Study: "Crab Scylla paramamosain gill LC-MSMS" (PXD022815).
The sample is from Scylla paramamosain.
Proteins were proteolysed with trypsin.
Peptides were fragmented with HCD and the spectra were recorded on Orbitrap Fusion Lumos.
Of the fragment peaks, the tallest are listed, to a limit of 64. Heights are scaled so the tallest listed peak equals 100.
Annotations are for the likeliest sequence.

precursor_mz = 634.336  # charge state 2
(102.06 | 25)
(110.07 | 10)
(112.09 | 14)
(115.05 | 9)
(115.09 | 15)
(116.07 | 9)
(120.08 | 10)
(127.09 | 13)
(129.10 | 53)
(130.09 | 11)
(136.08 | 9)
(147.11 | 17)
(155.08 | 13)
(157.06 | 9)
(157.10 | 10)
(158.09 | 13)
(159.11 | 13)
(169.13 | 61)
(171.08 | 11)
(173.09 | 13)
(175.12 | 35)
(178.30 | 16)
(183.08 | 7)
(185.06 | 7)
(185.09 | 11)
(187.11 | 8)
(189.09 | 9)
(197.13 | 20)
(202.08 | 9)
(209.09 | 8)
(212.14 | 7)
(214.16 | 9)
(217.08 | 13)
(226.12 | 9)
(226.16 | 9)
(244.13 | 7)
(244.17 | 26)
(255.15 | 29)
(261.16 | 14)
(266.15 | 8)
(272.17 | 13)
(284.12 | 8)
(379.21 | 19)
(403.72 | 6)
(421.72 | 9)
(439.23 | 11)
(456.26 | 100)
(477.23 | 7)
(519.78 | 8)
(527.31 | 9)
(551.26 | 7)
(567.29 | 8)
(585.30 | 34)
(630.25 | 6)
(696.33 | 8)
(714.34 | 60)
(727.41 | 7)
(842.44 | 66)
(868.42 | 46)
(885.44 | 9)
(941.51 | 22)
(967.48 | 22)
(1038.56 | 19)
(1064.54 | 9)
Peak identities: none made
Best match: no peptide assigned
Measured neutral mass: 1266.657 Da